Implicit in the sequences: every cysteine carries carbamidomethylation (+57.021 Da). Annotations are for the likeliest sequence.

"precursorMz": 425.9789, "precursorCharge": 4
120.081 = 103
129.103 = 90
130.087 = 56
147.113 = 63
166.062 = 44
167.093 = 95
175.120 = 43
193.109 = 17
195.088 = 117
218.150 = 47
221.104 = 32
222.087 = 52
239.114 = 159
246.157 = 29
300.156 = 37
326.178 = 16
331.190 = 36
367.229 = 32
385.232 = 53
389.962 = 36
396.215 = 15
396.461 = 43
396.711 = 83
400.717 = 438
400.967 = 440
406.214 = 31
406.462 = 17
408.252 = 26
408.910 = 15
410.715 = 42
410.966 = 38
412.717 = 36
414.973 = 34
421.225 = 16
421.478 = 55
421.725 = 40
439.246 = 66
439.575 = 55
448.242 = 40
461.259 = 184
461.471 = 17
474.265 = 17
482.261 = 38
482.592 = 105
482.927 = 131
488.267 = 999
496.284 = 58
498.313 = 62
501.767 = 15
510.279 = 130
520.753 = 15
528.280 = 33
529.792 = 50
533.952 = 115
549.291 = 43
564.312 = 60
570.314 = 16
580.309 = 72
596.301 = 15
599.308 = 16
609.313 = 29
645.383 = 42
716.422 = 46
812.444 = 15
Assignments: 488.267 y12+++ | 400.967 y13++++ 13C | 400.717 y13++++ | 461.259 y8++ | 239.114 b2 | 195.088 int. HG | 533.952 y13+++ | 120.081 imm(F) | 167.093 int. HG-CO | 580.309 y10++ | 439.246 y11+++ | 498.313 y4-NH3 | 421.478 precursor-H2O++++ | 385.232 y3-NH3 | 529.792 y9++ | 716.422 y6-NH3 | 175.120 y1 | 645.383 y5-NH3 | 421.725 precursor-NH3++++ | 221.104 b2-H2O | 367.229 y6++ | 246.157 y2
Peptide candidates:
* THFRTHGMAFIRAR - 99%
PTMs: none; Formula: C75H117N27O17S; Precursor error: +1.4 ppm; Matched intensity: 65%; Backbone bonds with an ion: 9 of 13; Organism: Homo sapiens; Measured neutral mass: 1699.886 Da; Order taken from the database: G7-M8, A9-R12

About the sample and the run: The sample was obtained from Homo sapiens. Experimental condition: strain: U2OS; treatment: untreated; time: 0 h; extract: His10-SUMO-2 conjugate purification (denaturing). The sample was digested using trypsin. Method used for fragmentation: HCD.